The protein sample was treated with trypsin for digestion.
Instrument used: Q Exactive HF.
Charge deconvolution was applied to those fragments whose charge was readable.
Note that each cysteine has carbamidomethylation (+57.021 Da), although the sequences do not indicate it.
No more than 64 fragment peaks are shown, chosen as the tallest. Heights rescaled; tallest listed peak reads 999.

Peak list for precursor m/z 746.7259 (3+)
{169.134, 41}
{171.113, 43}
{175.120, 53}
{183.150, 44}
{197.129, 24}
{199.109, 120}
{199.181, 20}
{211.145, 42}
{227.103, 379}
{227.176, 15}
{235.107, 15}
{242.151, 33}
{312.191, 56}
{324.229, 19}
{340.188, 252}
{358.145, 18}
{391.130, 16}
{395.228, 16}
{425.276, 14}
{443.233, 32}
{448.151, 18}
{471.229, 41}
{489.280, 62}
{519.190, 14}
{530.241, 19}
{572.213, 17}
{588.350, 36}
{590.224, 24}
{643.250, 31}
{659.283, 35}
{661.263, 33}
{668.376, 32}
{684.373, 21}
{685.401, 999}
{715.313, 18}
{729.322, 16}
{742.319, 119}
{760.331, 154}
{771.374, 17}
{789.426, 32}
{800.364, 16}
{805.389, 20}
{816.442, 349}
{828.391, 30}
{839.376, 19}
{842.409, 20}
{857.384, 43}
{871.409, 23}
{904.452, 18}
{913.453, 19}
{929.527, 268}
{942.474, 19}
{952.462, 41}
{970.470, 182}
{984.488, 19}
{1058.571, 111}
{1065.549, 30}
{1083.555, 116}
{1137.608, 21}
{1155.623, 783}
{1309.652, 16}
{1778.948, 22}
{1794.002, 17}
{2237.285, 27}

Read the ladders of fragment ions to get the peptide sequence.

With m/z 746.7259 and charge 3+, the precursor has a neutral mass of 2237.156 Da.

With water plus a proton (19.018) as the starting point, the y ladder from the C-terminus reads:
y1 175.120: +156.102 = R
y 489.280: +314.160 = maybe K + W; order not shown
y 588.350: +99.070 = V
y 685.401: +97.051 = P
y 816.442: +131.041 = M
y 929.527: +113.085 = L/I
y 1058.571: +129.044 = E
y 1155.623: +97.052 = P
Gap from the last y ion to MH+: 1082.54 = a gap, left open

b ladder, read from the N-terminal end, beginning with a proton (1.007):
b2 171.113: +170.106 = maybe A + V, or G + L/I; order not shown
b3 242.151: +71.038 = A
b 530.241: +288.090 = maybe C(+57.02) + Q; order not shown
b 659.283: +129.042 = E
b 760.331: +101.048 = T
b 857.384: +97.053 = P
b 970.470: +113.086 = L/I
b 1083.555: +113.085 = L/I
b 1309.652: +226.097 = maybe E + P; order not shown

These singly charged ions give only part of the sequence: [170.106]A[288.090]ETPLLPELMPV[314.160]R. Any L could be I.

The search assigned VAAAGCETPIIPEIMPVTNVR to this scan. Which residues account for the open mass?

VA accounts for the 170.106 gap (calc. 170.106).
AGC(+57.02) accounts for the 288.090 gap (calc. 288.089).
TNV accounts for the 314.160 gap (calc. 314.159).
The peptide's calculated mass is 2237.155 Da.

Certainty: secure, 99%
Fragment matches:
169.134 PV-28 internal
171.113 b(2)
175.120 y(1)
183.150 PI-28 internal
197.129 PV internal
199.109 TP internal
199.181 II-28 internal
211.145 PI internal
227.103 PE internal
227.176 II internal
242.151 b(3)
312.191 TPI internal
324.229 PII internal
340.188 IPE internal
391.130 CET internal
425.276 TPII internal
448.151 GCET internal
471.229 PEIM internal
489.280 y(4)
530.241 b(6)
588.350 y(5)
659.283 b(7)
668.376 y(6)-17
685.401 y(6)
742.319 b(8)-18
760.331 b(8)
816.442 y(7)
839.376 b(9)-18
857.384 b(9)
929.527 y(8)
942.474 a(10)
952.462 b(10)-18
970.470 b(10)
1058.571 y(9)
1065.549 b(11)-18
1083.555 b(11)
1137.608 y(10)-18
1155.623 y(10)
1309.652 b(13)